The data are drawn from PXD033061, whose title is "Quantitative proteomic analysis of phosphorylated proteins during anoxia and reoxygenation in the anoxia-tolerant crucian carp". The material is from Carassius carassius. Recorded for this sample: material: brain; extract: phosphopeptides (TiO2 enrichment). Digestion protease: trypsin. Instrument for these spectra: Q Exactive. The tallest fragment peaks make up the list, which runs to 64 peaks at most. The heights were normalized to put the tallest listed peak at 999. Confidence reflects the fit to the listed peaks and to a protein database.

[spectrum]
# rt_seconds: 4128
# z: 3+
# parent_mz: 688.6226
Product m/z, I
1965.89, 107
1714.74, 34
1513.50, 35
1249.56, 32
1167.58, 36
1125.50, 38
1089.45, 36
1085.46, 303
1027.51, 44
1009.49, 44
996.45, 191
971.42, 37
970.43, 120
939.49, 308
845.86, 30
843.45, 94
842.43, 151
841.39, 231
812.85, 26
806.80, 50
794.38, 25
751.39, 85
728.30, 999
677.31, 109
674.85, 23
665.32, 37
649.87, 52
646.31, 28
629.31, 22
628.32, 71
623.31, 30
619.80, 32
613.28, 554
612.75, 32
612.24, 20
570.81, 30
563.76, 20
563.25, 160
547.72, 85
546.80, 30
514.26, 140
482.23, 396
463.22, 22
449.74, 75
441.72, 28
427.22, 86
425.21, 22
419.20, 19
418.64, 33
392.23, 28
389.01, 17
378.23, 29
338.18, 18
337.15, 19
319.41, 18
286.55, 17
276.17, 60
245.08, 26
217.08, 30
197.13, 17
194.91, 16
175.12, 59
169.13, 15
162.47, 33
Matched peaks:
mz,ion
175.12,y1
217.08,internal-DE-CO
245.08,internal-DE
276.17,b2
338.18,y2
425.21,y3
482.23,y4
547.72,b8^2+
563.25,b9-H3PO4^2+
612.24,b9^2+
613.28,y5
619.80,b10-H3PO4^2+
677.31,b11-H3PO4^2+
728.30,y6
841.39,y7
845.86,y14-H3PO4^2+
970.43,y8
996.45,b8-H3PO4
1085.46,y9
1125.50,b9-H3PO4
Putative IDs:
1. FKKS[+79.9663]QS[+79.9663]IDEIDMGSYR - 0.99
Molecular formula: C82H132N22O34P2S
Precursor mass error: -0.6 ppm
Observed mass: 2062.846 Da
Order not fixed by the main ion series: F1-K2, K3-I7